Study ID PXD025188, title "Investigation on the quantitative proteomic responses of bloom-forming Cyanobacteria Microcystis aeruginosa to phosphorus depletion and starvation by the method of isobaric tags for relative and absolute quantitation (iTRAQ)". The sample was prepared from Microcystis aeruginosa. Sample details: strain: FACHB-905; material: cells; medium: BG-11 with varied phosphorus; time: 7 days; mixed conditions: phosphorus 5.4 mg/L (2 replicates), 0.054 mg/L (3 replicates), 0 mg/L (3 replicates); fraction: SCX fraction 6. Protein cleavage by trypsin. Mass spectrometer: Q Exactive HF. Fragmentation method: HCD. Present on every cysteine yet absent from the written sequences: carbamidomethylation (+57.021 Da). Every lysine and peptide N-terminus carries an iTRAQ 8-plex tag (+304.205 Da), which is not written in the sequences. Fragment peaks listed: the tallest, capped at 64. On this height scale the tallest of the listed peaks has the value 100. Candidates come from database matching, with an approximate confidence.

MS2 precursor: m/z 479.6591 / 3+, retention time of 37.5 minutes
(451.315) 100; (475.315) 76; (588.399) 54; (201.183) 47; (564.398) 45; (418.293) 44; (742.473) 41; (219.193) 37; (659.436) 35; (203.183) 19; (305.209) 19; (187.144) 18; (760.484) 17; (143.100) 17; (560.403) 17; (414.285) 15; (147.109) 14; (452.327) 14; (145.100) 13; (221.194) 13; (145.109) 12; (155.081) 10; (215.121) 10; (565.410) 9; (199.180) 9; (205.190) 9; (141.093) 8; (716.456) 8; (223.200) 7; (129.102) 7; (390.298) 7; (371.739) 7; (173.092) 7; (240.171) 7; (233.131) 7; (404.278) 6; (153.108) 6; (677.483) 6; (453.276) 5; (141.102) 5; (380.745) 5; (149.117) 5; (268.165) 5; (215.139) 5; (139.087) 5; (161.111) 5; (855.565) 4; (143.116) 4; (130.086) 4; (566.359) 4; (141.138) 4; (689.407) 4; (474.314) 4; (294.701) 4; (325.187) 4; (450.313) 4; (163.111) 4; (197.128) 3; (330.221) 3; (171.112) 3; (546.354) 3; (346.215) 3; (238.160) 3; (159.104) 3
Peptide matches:
1. LGLATLIK | firm
Modified residues: only the fixed ones
Theoretical neutral mass: 1435.9588 Da
Share of listed intensity explained: 57%
Cleavages seen: 7 of 7
Source protein: Putative methyltransferase (MAE_13130, B0JTU7)
Residues: 26-33
Precursor neutral mass: 1435.955 Da
Order not shown by the fragments: none
Matched peaks:
143.12	GL-CO internal
155.08	AT-H2O internal
171.11	GL internal
173.09	AT internal
187.14	TL-CO internal
197.13	TL-H2O internal
215.14	TL internal
305.21	cleaved tag
390.30	a1
418.29	b1
451.32	y1
475.32	b2
560.40	a3
564.40	y2
588.40	b3
659.44	b4
677.48	y3
742.47	b5-H2O
760.48	b5